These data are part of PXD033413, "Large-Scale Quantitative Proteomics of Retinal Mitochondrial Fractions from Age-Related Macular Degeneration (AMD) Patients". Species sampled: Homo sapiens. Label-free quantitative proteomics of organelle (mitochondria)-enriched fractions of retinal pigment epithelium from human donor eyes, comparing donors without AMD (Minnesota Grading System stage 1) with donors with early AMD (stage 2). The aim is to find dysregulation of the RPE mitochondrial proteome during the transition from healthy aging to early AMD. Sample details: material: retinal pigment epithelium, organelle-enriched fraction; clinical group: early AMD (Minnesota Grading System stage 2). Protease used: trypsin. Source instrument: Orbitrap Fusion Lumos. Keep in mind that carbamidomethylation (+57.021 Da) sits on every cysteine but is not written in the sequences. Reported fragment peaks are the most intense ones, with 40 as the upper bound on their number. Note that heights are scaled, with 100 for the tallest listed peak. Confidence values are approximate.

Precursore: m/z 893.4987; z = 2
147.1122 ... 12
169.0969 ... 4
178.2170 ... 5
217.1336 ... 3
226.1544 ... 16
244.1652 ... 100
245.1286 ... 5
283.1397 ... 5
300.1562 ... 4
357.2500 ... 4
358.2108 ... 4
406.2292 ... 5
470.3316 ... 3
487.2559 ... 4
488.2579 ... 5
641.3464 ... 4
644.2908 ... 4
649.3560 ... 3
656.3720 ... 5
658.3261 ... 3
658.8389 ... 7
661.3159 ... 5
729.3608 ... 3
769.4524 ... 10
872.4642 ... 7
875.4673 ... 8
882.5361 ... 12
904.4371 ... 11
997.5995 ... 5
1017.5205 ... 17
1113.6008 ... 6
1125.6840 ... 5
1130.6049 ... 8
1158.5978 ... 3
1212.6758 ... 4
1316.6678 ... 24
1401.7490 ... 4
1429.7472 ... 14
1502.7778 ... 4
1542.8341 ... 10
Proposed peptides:
- SASSTNLKDILADLIPK: confident
PTMs: none
Calculated monoisotopic mass: 1784.9884 Da
Matched intensity: 69%
Bond coverage: 9 of 16
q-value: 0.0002
Protein match: Citrate synthase, mitochondrial (CS, O75390)
Organism: Homo sapiens
Observed mass: 1784.983 Da
Termini: one end was not made by the enzyme
Residues whose order the peaks leave open: S1-L7, A12-D13
Fragment assignments: 147.1122 -> y1+; 244.1652 -> y2+; 357.2500 -> y3+; 470.3316 -> y4+; 997.5995 -> y9+; 1125.6840 -> y10+; 661.3159 -> b7+; 904.4371 -> b9+; 1017.5205 -> b10+; 1130.6049 -> b11+; 1316.6678 -> b13+; 658.8389 -> b13++; 1429.7472 -> b14+; 1542.8341 -> b15+; 226.1544 -> y2-H2O+; 644.2908 -> b7-NH3+; 1401.7490 -> a14+; 300.1562 -> int. LAD